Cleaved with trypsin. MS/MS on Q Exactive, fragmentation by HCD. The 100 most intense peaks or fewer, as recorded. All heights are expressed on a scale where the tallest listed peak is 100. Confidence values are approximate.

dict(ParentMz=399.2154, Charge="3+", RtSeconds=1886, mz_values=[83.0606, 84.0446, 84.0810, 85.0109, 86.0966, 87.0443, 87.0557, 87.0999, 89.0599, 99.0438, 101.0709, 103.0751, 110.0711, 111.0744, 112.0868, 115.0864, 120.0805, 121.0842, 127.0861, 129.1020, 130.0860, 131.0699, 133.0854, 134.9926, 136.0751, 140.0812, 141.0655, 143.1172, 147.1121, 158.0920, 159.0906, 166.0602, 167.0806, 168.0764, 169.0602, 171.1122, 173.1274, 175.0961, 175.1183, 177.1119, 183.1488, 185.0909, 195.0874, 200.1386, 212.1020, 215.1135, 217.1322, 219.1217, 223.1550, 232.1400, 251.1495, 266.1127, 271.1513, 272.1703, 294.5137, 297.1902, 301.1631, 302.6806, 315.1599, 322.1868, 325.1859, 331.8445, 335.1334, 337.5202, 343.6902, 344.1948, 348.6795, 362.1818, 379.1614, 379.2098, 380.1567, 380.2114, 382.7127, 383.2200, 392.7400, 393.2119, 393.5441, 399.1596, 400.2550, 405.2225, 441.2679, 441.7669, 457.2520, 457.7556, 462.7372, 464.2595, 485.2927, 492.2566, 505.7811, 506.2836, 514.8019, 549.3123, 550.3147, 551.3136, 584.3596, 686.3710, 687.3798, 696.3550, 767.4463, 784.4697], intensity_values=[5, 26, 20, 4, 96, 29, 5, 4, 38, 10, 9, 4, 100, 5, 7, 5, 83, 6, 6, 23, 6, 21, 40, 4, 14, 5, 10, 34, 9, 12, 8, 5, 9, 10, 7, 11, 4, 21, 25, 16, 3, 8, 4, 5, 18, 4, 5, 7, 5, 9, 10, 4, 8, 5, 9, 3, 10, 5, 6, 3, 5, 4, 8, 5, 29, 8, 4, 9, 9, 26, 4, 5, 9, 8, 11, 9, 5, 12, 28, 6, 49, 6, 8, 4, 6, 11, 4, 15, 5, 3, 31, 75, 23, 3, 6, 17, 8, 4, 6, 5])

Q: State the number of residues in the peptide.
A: Length: 11 residues.

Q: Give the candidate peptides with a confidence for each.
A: QGPNLHGLFGR
ID confidence: 99%

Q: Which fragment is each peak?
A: 84.0446 imm. Q-NH3, 86.0966 imm. L/I, 87.0557 imm. N, 87.0999 imm. L/I iso1, 101.0709 a1, 110.0711 imm. H, 111.0744 imm. H iso1, 112.0868 imm. R-NH3, 120.0805 imm. F, 121.0842 imm. F iso1, 143.1172 internal GL-CO, 158.0920 a2, 168.0764 b2-H2O, 169.0602 b2-NH3, 171.1122 internal GL, 175.1183 y1, 195.0874 internal HG, 212.1020 internal PN, 215.1135 y2-NH3, 223.1550 internal LH-CO, 232.1400 y2, 251.1495 internal LH, 266.1127 b3-NH3, 315.1599 b6-H2O++, 325.1859 internal PNL, 337.5202 y9+++, 343.6902 y6++, 344.1948 y6++ iso1, 362.1818 y3-NH3, 379.2098 y3, 380.1567 b4-NH3, 380.2114 y3 iso1, 393.2119 precursor-H2O+++, 393.5441 precursor-H2O+++ iso1, 457.2520 y8++, 457.7556 y8++ iso1, 492.2566 b5-H2O, 505.7811 y9++, 506.2836 y9++ iso1, 549.3123 y5, 550.3147 y5 iso1, 551.3136 y5 iso2, 686.3710 y6, 687.3798 y6 iso1